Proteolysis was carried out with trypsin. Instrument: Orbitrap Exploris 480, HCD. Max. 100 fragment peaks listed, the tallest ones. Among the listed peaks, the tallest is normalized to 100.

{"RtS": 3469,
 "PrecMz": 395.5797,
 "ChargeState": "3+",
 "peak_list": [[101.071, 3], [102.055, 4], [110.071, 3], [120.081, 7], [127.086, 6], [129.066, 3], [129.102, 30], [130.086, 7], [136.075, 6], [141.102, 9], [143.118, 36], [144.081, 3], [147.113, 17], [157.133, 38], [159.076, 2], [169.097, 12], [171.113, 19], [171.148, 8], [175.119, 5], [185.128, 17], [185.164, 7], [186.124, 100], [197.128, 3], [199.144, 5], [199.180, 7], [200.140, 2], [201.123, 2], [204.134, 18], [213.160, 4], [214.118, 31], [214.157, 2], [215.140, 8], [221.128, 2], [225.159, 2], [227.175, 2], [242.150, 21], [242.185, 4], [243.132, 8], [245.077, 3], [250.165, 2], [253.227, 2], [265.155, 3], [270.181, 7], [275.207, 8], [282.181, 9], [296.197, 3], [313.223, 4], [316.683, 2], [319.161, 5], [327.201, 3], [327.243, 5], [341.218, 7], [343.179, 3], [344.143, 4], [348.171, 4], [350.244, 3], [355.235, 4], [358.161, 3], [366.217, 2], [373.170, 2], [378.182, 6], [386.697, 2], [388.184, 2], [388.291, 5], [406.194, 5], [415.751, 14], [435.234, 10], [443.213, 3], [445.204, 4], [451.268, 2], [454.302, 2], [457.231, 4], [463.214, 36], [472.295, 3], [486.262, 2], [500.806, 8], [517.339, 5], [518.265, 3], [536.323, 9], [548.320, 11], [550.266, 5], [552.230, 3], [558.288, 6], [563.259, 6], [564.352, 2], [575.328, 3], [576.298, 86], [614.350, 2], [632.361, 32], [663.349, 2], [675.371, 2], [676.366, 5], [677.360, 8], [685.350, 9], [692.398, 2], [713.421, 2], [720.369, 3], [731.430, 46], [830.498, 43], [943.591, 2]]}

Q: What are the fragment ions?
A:
- imm E, 102.055
- y1-H2O+, 129.102
- y1-NH3+, 130.086
- y1+, 147.113
- a2+, 157.133
- b2+, 185.128
- a3+, 214.157
- b3+, 242.150
- y4-H2O++, 250.165
- internal GIV, 270.181
- y2+, 275.207
- y5++, 316.683
- internal AGIV, 341.218
- internal VDE, 344.143
- b4+, 355.235
- internal DEL, 358.161
- y6++, 366.217
- y3+, 388.291
- y7++, 415.751
- internal VVDE, 443.213
- b5+, 454.302
- internal VDEL, 457.231
- y8++, 472.295
- y9++, 500.806
- y4+, 517.339
- y10++, 536.323
- y5-H2O+, 614.350
- y5+, 632.361
- y6-H2O+, 713.421
- y6+, 731.430
- y7+, 830.498
- y8+, 943.591

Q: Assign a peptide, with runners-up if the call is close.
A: LAGIVVDELKK
Conf.: almost certain, 99%
Also possible: nothing close